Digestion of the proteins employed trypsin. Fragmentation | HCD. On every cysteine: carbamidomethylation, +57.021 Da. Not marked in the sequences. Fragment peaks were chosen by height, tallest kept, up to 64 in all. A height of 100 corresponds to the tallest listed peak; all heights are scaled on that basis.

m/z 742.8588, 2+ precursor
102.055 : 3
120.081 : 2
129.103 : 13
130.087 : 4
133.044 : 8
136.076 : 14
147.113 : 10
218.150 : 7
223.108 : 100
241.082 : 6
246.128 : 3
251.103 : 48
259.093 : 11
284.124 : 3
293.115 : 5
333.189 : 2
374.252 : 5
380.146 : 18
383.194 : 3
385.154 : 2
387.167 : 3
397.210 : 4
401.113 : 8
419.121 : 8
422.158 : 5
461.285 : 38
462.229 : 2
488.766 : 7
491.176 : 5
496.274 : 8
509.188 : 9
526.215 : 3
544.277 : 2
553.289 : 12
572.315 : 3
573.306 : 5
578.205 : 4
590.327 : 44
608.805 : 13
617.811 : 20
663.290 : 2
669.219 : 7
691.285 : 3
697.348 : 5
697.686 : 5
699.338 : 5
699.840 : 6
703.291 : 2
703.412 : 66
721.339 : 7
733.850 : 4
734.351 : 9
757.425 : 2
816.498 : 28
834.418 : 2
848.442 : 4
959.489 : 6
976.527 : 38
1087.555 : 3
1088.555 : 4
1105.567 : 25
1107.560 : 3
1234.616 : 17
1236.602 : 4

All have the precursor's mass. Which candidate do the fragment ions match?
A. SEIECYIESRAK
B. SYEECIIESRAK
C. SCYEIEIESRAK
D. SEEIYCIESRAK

SYEECIIESRAK, option B.

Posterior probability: 99%
Interpreted peaks: imm E at 102.055; y1-18 at 129.103; y1-17 at 130.087; imm C(cam) at 133.044; imm Y at 136.076; y1 at 147.113; y2 at 218.150; a2 at 223.108; internal-EE-18 at 241.082; b2 at 251.103; internal-EE at 259.093; internal-YE at 293.115; y3 at 374.252; b3 at 380.146; internal-EEC-18 at 401.113; internal-EEC at 419.121; internal-YEE at 422.158; y4 at 461.285; y8^2 at 488.766; b4-18 at 491.176; b4 at 509.188; y9^2 at 553.289; y5-18 at 572.315; y5-17 at 573.306; y5 at 590.327; y10-18^2 at 608.805; y10^2 at 617.811; b5 at 669.219; y11^2 at 699.338; y11^2 iso1 at 699.840; y6 at 703.412; p-18^2 at 733.850; p-17^2 at 734.351; y7 at 816.498; y8 at 976.527; y9-18 at 1087.555; y9-18 iso1 at 1088.555; y9 at 1105.567; y10 at 1234.616